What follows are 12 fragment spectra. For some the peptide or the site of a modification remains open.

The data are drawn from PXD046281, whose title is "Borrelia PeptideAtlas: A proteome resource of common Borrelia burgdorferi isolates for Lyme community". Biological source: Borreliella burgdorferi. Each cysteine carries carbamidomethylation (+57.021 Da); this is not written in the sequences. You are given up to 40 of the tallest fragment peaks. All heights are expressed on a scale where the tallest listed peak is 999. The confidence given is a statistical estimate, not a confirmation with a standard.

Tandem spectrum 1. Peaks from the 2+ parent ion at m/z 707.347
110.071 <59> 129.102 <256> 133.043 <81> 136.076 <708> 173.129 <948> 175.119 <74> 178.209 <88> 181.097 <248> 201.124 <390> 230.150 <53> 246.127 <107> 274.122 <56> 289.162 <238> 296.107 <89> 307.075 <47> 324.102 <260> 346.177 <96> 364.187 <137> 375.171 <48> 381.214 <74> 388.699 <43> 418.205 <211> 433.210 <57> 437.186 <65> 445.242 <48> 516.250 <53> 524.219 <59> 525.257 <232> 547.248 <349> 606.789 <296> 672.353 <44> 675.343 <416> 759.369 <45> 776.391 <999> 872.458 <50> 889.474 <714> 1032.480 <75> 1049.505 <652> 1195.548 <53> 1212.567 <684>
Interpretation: SIYCLTKEEGGR via the M+1 peak
Certainty: confident
Mods: only the fixed ones; Precursor neutral mass: 1412.679 Da (M+1 peak); Stretches of unproven order: S1-I2
Peak annotations:
110.071 <59>(none) 129.102 <256>(none) 133.043 <81>(C(cam) immonium) 136.076 <708>(Y immonium) 173.129 <948>(a2) 175.119 <74>(y1) 178.209 <88>(none) 181.097 <248>(none) 201.124 <390>(b2) 230.150 <53>(internal TK) 246.127 <107>(internal CL-CO) 274.122 <56>(internal CL) 289.162 <238>(y3) 296.107 <89>(internal YC-CO) 307.075 <47>(none) 324.102 <260>(internal YC) 346.177 <96>(b3-H2O) 364.187 <137>(b3) 375.171 <48>(internal CLT) 381.214 <74>(none) 388.699 <43>(y7^2) 418.205 <211>(y4) 433.210 <57>(none) 437.186 <65>(internal IYC) 445.242 <48>(y8^2) 516.250 <53>(y9-H2O^2) 524.219 <59>(b4) 525.257 <232>(y9^2) 547.248 <349>(y5) 606.789 <296>(y10^2) 672.353 <44>(none) 675.343 <416>(y6) 759.369 <45>(y7-NH3) 776.391 <999>(y7) 872.458 <50>(none) 889.474 <714>(y8) 1032.480 <75>(y9-NH3) 1049.505 <652>(y9) 1195.548 <53>(y10-NH3) 1212.567 <684>(y10)

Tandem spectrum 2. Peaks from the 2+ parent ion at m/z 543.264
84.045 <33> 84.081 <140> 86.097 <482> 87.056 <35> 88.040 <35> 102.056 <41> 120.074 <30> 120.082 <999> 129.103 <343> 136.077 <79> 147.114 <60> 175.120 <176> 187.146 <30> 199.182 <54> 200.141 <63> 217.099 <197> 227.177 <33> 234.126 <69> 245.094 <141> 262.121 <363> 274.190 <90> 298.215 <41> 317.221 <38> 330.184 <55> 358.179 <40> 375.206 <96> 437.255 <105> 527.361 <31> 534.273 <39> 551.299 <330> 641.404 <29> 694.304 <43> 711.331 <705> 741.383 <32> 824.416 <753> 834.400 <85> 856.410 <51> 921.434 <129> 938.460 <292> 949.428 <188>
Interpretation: FNLCNYVR
Certainty: confident
Mods: only the fixed ones; Precursor neutral mass: 1084.513 Da; Stretches of unproven order: none
Peak annotations:
84.045 <33>(none) 84.081 <140>(none) 86.097 <482>(L/I immonium) 87.056 <35>(N immonium) 88.040 <35>(none) 102.056 <41>(none) 120.074 <30>(none) 120.082 <999>(F immonium) 129.103 <343>(none) 136.077 <79>(Y immonium) 147.114 <60>(none) 175.120 <176>(y1) 187.146 <30>(none) 199.182 <54>(none) 200.141 <63>(none) 217.099 <197>(none) 227.177 <33>(none) 234.126 <69>(a2) 245.094 <141>(b2-NH3) 262.121 <363>(b2) 274.190 <90>(y2) 298.215 <41>(none) 317.221 <38>(none) 330.184 <55>(none) 358.179 <40>(b3-NH3) 375.206 <96>(b3) 437.255 <105>(y3) 527.361 <31>(none) 534.273 <39>(none) 551.299 <330>(y4) 641.404 <29>(none) 694.304 <43>(y5-NH3) 711.331 <705>(y5) 741.383 <32>(none) 824.416 <753>(y6) 834.400 <85>(none) 856.410 <51>(none) 921.434 <129>(y7-NH3) 938.460 <292>(y7) 949.428 <188>(none)

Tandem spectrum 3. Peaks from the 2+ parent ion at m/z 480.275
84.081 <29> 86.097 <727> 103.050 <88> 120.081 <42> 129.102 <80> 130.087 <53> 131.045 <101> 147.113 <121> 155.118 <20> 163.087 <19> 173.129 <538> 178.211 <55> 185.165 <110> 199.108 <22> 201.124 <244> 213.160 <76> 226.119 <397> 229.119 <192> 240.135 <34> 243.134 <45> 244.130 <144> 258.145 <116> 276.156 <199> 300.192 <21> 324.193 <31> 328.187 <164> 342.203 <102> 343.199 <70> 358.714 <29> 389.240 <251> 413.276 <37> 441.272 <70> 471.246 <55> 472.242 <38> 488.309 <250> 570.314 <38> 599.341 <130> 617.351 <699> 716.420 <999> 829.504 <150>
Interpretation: [Acetyl]-SLVEVLEK via the M+1 peak
Certainty: probable
Mods: acetylation on the N-terminus; Precursor neutral mass: 958.535 Da (M+1 peak); Stretches of unproven order: none
Peak annotations:
84.081 <29>(K-NH3 immonium) 86.097 <727>(L/I immonium) 103.050 <88>(none) 120.081 <42>(none) 129.102 <80>(y1-H2O) 130.087 <53>(y1-NH3) 131.045 <101>(none) 147.113 <121>(y1) 155.118 <20>(none) 163.087 <19>(none) 173.129 <538>(none) 178.211 <55>(none) 185.165 <110>(internal LV-CO) 199.108 <22>(none) 201.124 <244>(internal VE-CO) 213.160 <76>(internal LV) 226.119 <397>(none) 229.119 <192>(internal VE) 240.135 <34>(none) 243.134 <45>(b2) 244.130 <144>(none) 258.145 <116>(y2-H2O) 276.156 <199>(y2) 300.192 <21>(none) 324.193 <31>(b3-H2O) 328.187 <164>(internal VEV) 342.203 <102>(b3) 343.199 <70>(none) 358.714 <29>(y6^2) 389.240 <251>(y3) 413.276 <37>(none) 441.272 <70>(internal LVEV) 471.246 <55>(b4) 472.242 <38>(none) 488.309 <250>(y4) 570.314 <38>(b5) 599.341 <130>(y5-H2O) 617.351 <699>(y5) 716.420 <999>(y6) 829.504 <150>(y7)

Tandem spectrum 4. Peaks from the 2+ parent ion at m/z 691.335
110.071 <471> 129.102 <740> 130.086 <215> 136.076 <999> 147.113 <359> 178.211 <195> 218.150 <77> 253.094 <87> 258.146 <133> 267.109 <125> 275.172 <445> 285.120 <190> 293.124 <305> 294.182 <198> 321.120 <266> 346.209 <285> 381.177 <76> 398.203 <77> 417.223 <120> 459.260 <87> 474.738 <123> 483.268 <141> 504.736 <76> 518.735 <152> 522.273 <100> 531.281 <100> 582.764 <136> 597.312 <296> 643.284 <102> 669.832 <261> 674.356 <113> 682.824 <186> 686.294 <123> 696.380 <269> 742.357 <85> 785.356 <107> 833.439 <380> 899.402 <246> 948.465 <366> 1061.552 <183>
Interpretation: [Acetyl]-GGYLDHVNHAGAK via the M+1 peak
Certainty: confident
Mods: acetylation on the N-terminus; Precursor neutral mass: 1380.655 Da (M+1 peak); Stretches of unproven order: G1-Y3
Peak annotations:
110.071 <471>(H immonium) 129.102 <740>(y1-H2O) 130.086 <215>(y1-NH3) 136.076 <999>(Y immonium) 147.113 <359>(y1) 178.211 <195>(none) 218.150 <77>(y2) 253.094 <87>(internal DH) 258.146 <133>(y3-NH3) 267.109 <125>(none) 275.172 <445>(y3) 285.120 <190>(none) 293.124 <305>(none) 294.182 <198>(none) 321.120 <266>(none) 346.209 <285>(y4) 381.177 <76>(none) 398.203 <77>(none) 417.223 <120>(y8^2) 459.260 <87>(none) 474.738 <123>(y9^2) 483.268 <141>(y5) 504.736 <76>(none) 518.735 <152>(none) 522.273 <100>(y10-H2O^2) 531.281 <100>(y10^2) 582.764 <136>(none) 597.312 <296>(y6) 643.284 <102>(none) 669.832 <261>(none) 674.356 <113>(none) 682.824 <186>(none) 686.294 <123>(none) 696.380 <269>(y7) 742.357 <85>(none) 785.356 <107>(none) 833.439 <380>(y8) 899.402 <246>(none) 948.465 <366>(y9) 1061.552 <183>(y10)

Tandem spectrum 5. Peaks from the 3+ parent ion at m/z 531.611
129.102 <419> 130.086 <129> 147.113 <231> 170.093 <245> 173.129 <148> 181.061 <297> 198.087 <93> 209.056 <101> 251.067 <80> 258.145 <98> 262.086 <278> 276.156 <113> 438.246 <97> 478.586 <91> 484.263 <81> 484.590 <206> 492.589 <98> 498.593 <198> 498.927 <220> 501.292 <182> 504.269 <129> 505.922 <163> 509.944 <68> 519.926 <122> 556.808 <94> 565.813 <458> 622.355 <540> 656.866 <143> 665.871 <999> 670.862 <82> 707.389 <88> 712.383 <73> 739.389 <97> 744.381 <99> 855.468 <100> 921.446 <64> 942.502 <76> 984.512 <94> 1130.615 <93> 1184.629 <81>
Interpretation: NM[Oxidation]SIEAQRKEIEK via the M+1 peak
Certainty: confident
Mods: oxidation on M2; Precursor neutral mass: 1591.811 Da (M+1 peak); Stretches of unproven order: A6-I11
Peak annotations:
129.102 <419>(y1-H2O) 130.086 <129>(y1-NH3) 147.113 <231>(y1) 170.093 <245>(none) 173.129 <148>(none) 181.061 <297>(none) 198.087 <93>(b2-CH4SO) 209.056 <101>(none) 251.067 <80>(none) 258.145 <98>(y2-H2O) 262.086 <278>(b2) 276.156 <113>(y2) 438.246 <97>(none) 478.586 <91>(none) 484.263 <81>(none) 484.590 <206>(none) 492.589 <98>(none) 498.593 <198>(none) 498.927 <220>(none) 501.292 <182>(y8^2) 504.269 <129>(none) 505.922 <163>(none) 509.944 <68>(precursor-CH4SO^3) 519.926 <122>(none) 556.808 <94>(y9-H2O^2) 565.813 <458>(y9^2) 622.355 <540>(y10^2) 656.866 <143>(y11-H2O^2) 665.871 <999>(y11^2) 670.862 <82>(none) 707.389 <88>(y12-CH4SO^2) 712.383 <73>(none) 739.389 <97>(y12^2) 744.381 <99>(none) 855.468 <100>(none) 921.446 <64>(none) 942.502 <76>(none) 984.512 <94>(none) 1130.615 <93>(y9) 1184.629 <81>(none)

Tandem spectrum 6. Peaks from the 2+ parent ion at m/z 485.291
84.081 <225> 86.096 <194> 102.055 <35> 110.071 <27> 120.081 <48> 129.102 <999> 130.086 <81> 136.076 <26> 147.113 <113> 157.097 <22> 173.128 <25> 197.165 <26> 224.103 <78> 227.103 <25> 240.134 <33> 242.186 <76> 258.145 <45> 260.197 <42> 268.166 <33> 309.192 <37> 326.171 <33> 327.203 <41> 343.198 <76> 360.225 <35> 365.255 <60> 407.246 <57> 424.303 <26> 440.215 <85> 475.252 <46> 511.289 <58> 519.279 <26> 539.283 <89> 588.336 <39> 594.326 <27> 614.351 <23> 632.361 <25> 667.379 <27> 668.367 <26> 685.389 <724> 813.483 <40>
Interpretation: [Acetyl]-IKPLDNVK via the M+1 peak
Certainty: probable
Mods: acetylation on the N-terminus; Precursor neutral mass: 968.567 Da (M+1 peak); Stretches of unproven order: N6-V7
Peak annotations:
84.081 <225>(K-NH3 immonium) 86.096 <194>(L/I immonium) 102.055 <35>(none) 110.071 <27>(none) 120.081 <48>(none) 129.102 <999>(y1-H2O) 130.086 <81>(y1-NH3) 136.076 <26>(none) 147.113 <113>(y1) 157.097 <22>(none) 173.128 <25>(none) 197.165 <26>(none) 224.103 <78>(none) 227.103 <25>(none) 240.134 <33>(none) 242.186 <76>(none) 258.145 <45>(none) 260.197 <42>(none) 268.166 <33>(none) 309.192 <37>(none) 326.171 <33>(internal PLD) 327.203 <41>(none) 343.198 <76>(y6^2) 360.225 <35>(y3) 365.255 <60>(none) 407.246 <57>(y7^2) 424.303 <26>(none) 440.215 <85>(internal PLDN) 475.252 <46>(y4) 511.289 <58>(none) 519.279 <26>(none) 539.283 <89>(internal PLDNV) 588.336 <39>(y5) 594.326 <27>(none) 614.351 <23>(none) 632.361 <25>(none) 667.379 <27>(y6-H2O) 668.367 <26>(y6-NH3) 685.389 <724>(y6) 813.483 <40>(y7)

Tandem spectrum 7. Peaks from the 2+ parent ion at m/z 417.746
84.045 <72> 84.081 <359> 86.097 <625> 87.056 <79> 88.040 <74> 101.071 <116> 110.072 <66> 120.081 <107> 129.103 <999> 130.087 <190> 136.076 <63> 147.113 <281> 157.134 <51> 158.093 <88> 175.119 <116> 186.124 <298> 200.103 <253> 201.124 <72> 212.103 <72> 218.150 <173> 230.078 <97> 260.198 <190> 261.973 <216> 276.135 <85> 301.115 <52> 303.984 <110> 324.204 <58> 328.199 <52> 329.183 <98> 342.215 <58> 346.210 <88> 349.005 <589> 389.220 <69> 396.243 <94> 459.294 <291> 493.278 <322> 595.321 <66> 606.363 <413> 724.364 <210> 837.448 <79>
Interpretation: [Acetyl]-GKLFQAK via the M+1 peak
Certainty: probable
Mods: acetylation on the N-terminus; Precursor neutral mass: 833.477 Da (M+1 peak); Stretches of unproven order: G1-K2
Peak annotations:
84.045 <72>(Q-NH3 immonium) 84.081 <359>(K-NH3 immonium) 86.097 <625>(L/I immonium) 87.056 <79>(none) 88.040 <74>(none) 101.071 <116>(Q immonium) 110.072 <66>(none) 120.081 <107>(F immonium) 129.103 <999>(y1-H2O) 130.087 <190>(y1-NH3) 136.076 <63>(none) 147.113 <281>(y1) 157.134 <51>(none) 158.093 <88>(none) 175.119 <116>(none) 186.124 <298>(none) 200.103 <253>(none) 201.124 <72>(y2-NH3) 212.103 <72>(none) 218.150 <173>(y2) 230.078 <97>(none) 260.198 <190>(none) 261.973 <216>(none) 276.135 <85>(none) 301.115 <52>(none) 303.984 <110>(none) 324.204 <58>(none) 328.199 <52>(y3-H2O) 329.183 <98>(y3-NH3) 342.215 <58>(none) 346.210 <88>(y3) 349.005 <589>(none) 389.220 <69>(internal LFQ) 396.243 <94>(none) 459.294 <291>(none) 493.278 <322>(y4) 595.321 <66>(none) 606.363 <413>(y5) 724.364 <210>(none) 837.448 <79>(none)

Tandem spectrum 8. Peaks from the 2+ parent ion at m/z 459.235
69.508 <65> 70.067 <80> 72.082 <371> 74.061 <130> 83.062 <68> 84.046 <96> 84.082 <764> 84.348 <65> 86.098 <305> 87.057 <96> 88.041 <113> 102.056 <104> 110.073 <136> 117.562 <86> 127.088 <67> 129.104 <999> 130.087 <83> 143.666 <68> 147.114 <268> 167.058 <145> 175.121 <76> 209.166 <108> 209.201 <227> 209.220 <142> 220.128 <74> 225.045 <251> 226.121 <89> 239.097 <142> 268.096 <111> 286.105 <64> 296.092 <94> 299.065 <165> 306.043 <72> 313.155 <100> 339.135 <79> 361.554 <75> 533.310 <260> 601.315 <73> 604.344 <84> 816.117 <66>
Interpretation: unidentified
Precursor neutral mass: 916.455 Da

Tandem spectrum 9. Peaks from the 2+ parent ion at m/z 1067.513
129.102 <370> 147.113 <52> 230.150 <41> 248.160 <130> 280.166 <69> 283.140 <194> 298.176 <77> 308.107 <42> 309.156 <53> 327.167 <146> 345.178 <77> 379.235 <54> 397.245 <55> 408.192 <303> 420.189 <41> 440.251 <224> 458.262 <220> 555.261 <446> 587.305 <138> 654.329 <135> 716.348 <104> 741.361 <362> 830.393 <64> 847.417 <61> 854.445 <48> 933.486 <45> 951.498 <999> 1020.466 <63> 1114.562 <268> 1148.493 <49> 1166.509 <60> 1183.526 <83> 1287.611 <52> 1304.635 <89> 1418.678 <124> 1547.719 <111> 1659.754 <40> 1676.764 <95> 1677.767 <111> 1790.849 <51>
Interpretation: unassigned
Precursor neutral mass: 2133.011 Da

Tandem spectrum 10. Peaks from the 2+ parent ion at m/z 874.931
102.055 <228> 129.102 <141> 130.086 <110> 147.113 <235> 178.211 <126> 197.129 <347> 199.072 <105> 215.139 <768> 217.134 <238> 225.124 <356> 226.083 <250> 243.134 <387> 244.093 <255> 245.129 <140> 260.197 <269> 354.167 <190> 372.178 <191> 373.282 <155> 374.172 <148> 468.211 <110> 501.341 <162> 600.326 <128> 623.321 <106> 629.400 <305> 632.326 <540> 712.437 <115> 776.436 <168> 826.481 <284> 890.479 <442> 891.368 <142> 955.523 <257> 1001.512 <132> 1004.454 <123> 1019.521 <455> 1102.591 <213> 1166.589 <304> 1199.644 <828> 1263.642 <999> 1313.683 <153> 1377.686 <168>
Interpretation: ELENPFENM[Oxidation]GAQLLK
Certainty: confident
Mods: oxidation on M9; Precursor neutral mass: 1747.847 Da; Stretches of unproven order: E1-L2, G10-A11
Peak annotations:
102.055 <228>(a1) 129.102 <141>(y1-H2O) 130.086 <110>(y1-NH3) 147.113 <235>(y1) 178.211 <126>(none) 197.129 <347>(none) 199.072 <105>(none) 215.139 <768>(a2) 217.134 <238>(internal PF-CO) 225.124 <356>(b2-H2O) 226.083 <250>(internal EN-H2O) 243.134 <387>(b2) 244.093 <255>(internal EN) 245.129 <140>(internal PF) 260.197 <269>(y2) 354.167 <190>(b3-H2O) 372.178 <191>(b3) 373.282 <155>(y3) 374.172 <148>(internal PFE) 468.211 <110>(b4-H2O) 501.341 <162>(y4) 600.326 <128>(y11-CH4SO^2) 623.321 <106>(y11-H2O^2) 629.400 <305>(y6) 632.326 <540>(y11^2) 712.437 <115>(y7-CH4SO) 776.436 <168>(y7) 826.481 <284>(y8-CH4SO) 890.479 <442>(y8) 891.368 <142>(none) 955.523 <257>(y9-CH4SO) 1001.512 <132>(y9-H2O) 1004.454 <123>(none) 1019.521 <455>(y9) 1102.591 <213>(y10-CH4SO) 1166.589 <304>(y10) 1199.644 <828>(y11-CH4SO) 1263.642 <999>(y11) 1313.683 <153>(y12-CH4SO) 1377.686 <168>(y12)

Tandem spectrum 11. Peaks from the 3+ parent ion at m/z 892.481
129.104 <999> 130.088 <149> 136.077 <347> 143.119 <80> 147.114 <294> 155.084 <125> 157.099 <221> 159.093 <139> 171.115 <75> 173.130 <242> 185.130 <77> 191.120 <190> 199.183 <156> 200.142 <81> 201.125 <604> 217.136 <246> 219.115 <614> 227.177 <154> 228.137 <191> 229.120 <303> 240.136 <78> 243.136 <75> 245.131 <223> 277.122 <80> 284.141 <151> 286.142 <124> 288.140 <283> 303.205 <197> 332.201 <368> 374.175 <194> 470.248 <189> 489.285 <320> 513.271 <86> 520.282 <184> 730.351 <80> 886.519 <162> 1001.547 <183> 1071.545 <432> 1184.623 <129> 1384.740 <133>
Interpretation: not identified
Precursor neutral mass: 2674.421 Da

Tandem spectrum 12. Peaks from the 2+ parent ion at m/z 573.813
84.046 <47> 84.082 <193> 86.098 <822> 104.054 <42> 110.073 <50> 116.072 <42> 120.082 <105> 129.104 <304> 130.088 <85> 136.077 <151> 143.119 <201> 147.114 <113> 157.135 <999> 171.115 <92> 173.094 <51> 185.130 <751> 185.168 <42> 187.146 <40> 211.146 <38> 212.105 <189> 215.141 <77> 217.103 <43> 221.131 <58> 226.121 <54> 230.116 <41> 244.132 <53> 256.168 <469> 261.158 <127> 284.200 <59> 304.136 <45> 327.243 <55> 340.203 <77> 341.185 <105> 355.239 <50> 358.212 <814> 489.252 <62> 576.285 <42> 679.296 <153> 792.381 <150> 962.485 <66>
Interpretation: unidentified
Precursor neutral mass: 1145.611 Da